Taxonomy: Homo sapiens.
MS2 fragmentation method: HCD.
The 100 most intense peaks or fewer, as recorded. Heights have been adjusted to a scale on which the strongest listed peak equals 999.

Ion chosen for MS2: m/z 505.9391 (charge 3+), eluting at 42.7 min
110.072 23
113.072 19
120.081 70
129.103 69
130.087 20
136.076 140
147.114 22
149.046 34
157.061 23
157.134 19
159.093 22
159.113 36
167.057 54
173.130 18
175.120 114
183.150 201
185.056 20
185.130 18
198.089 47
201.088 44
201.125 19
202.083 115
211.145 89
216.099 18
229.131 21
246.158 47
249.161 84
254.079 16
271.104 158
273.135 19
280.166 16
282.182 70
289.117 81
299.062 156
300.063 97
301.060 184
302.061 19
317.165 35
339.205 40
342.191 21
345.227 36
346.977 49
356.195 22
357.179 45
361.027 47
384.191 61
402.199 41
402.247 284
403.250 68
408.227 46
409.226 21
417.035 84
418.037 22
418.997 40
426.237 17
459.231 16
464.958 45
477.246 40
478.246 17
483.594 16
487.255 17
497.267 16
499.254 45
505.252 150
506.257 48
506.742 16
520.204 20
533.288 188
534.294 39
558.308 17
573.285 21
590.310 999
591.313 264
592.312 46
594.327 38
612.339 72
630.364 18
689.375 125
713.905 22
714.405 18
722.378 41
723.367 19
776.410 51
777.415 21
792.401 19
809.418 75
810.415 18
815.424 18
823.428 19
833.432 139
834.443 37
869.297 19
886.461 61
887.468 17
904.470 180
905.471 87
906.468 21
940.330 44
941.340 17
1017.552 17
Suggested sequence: SNSLPIAGSVGMGVAR
Reliability: 0.99
PTMs: none
Molecular formula: C63H110N20O21S
Mass error: +5.2 ppm
Protein match: Protein Smaug homolog 2 (SAMD4B, Q5PRF9)
Protein positions: 555-570
Species: Homo sapiens
Neutral mass: 1514.795 Da
Order not shown by the fragments: S1-N2
Annotated peaks: 175.12 [y1 +R] | 246.16 [y2 +A] | 345.23 [y3 +V] | 402.25 [y4 +G] | 533.29 [y5 +M] | 590.31 [y6 +G] | 689.38 [y7 +V] | 776.41 [y8 +S] | 833.43 [y9 +G] | 904.47 [y10 +A] | 1017.55 [y11 +I] | 202.08 [b2 +SN] | 289.12 [b3 +S] | 402.20 [b4 +L] | 499.25 [b5 +P] | 612.34 [b6 +I] | 229.13 [y2-NH3] | 573.29 [y6-NH3] | 815.42 [y9-H2O] | 886.46 [y10-H2O] | 185.06 [b2-NH3] | 271.10 [b3-H2O] | 384.19 [b4-H2O] | 594.33 [b6-H2O] | 722.38 [b8-H2O] | 723.37 [b8-NH3] | 809.42 [b9-H2O] | 157.13 [int IA-CO] | 173.13 [int SL-CO] | 183.15 [int LP-CO] | 185.13 [int IA] | 198.09 [int AGS-H2O] | 201.13 [int SL] | 211.15 [int LP] | 216.10 [int AGS] | 282.18 [int PIA] | 339.21 [int PIAG] | 426.24 [int PIAGS] | 403.25 [y4 M+1] | 534.29 [y5 M+1] | 591.31 [y6 M+1] | 592.31 [y6 M+2] | 777.42 [y8 M+1] | 810.42 [b9-H2O M+1] | 887.47 [y10-H2O M+1] | 905.47 [y10 M+1] | 906.47 [y10 M+2]